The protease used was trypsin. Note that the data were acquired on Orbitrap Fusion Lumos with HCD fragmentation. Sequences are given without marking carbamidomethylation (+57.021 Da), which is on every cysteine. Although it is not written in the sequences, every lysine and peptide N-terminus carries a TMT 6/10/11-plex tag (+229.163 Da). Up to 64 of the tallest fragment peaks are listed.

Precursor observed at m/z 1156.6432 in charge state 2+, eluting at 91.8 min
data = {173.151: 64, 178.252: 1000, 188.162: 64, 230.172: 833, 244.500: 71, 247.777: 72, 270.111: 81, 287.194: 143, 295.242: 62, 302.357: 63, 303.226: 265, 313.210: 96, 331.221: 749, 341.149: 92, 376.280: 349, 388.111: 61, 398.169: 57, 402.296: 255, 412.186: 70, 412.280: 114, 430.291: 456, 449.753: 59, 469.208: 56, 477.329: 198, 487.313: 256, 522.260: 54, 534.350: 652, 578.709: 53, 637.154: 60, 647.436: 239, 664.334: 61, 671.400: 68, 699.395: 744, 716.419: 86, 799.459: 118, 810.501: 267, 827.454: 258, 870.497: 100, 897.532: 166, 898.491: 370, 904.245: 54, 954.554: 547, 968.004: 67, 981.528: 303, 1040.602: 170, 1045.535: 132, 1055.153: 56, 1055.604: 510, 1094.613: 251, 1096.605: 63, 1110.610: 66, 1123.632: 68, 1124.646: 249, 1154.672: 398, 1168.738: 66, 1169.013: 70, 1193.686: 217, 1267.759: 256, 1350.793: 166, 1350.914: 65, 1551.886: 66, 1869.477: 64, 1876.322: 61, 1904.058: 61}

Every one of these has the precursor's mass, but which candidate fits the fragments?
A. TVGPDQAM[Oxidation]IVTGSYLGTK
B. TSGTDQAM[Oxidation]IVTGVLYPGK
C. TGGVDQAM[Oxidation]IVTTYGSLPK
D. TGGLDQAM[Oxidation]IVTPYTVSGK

A, TVGPDQAM[Oxidation]IVTGSYLGTK. Series b and y, matched ions: 17 for A, 2 for B, 3 for C and 2 for D.

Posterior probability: 99%
Ion assignments:
whole tag 230.172
int(GPD) 270.111
a(1) 303.226
b(1) 331.221
int(PDQ) 341.149
y(1) 376.280
int(GPDQ) 398.169
a(2) 402.296
int(PDQA) 412.186
b(2)-H2O 412.280
b(2) 430.291
y(2) 477.329
b(3) 487.313
y(3) 534.350
y(4) 647.436
a(5) 671.400
b(5) 699.395
a(6) 799.459
y(5) 810.501
b(6) 827.454
a(7) 870.497
y(6) 897.532
b(7) 898.491
y(7) 954.554
b(8)-CH4SO 981.528
b(8) 1045.535
y(8) 1055.604
b(9)-CH4SO 1094.613
precursor-CH4SO²⁺ 1124.646
y(9) 1154.672
b(10)-CH4SO 1193.686
y(10) 1267.759
y(11)-CH4SO 1350.793